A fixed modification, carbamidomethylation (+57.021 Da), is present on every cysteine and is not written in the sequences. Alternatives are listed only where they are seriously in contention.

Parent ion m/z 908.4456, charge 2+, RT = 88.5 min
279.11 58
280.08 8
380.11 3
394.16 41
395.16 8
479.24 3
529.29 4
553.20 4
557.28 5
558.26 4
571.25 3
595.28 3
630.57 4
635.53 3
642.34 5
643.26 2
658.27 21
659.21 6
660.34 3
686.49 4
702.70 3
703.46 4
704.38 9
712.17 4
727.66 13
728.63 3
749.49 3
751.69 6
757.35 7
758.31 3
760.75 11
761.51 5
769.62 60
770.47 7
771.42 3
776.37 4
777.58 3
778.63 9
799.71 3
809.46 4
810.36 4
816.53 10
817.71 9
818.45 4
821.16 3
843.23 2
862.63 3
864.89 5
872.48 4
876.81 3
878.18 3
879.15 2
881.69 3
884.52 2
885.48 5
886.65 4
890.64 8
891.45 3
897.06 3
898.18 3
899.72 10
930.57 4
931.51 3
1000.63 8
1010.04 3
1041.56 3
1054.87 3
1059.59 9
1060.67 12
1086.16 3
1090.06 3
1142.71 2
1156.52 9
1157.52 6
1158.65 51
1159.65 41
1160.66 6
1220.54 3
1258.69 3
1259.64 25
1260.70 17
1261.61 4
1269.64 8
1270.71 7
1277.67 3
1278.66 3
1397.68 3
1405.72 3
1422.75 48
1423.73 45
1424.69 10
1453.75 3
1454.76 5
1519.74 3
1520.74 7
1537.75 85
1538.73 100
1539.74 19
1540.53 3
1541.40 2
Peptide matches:
- LFGTGAIRNEVTYDPY (confidence 90%)
Modified residues: none; Elemental formula: C83H122N20O26; Precursor mass error: -4.0 ppm; Matched intensity: 73%; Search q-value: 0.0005; From protein: IgGFc-binding protein (FCGBP, Q9Y6R7); Protein's organism: Homo sapiens
Fragment annotation: 279.11: y2, 394.16: y3, 557.28: y4, 658.27: y5, 757.35: y6, 1156.52: y9, 1269.64: y10, 1397.68: y12, 778.63: y14²⁺, 816.53: b8, 930.57: b9, 1059.59: b10, 1158.65: b11, 1259.64: b12, 1422.75: b13, 1537.75: b14, 1538.73: y14-NH3, 529.29: b6-H2O, 642.34: b7-H2O, 1041.56: b10-H2O, 1405.72: b13-NH3, 1519.74: b14-H2O, 1520.74: b14-NH3, 769.62: b14²⁺ or y14-H2O²⁺, 899.72: parent-H2O²⁺, 395.16: y3 isotope, 643.26: b7-H2O isotope, 659.21: y5 isotope, 758.31: y6 isotope, 931.51: b9 isotope, 1157.52: y9 isotope, 1159.65: b11 isotope, 1260.70: b12 isotope, 1270.71: y10 isotope, 1423.73: b13 isotope, 1539.74: y14-NH3 isotope

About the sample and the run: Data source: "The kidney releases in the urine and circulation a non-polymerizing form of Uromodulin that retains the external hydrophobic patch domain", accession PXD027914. Source organism: Homo sapiens. Experimental condition: method: Orbitrap Fusion Lumos, chymotrypsin digest, CID. The proteins underwent chymotrypsin digestion. Frag. method: CID. Fragment tolerance: 0.5 m/z.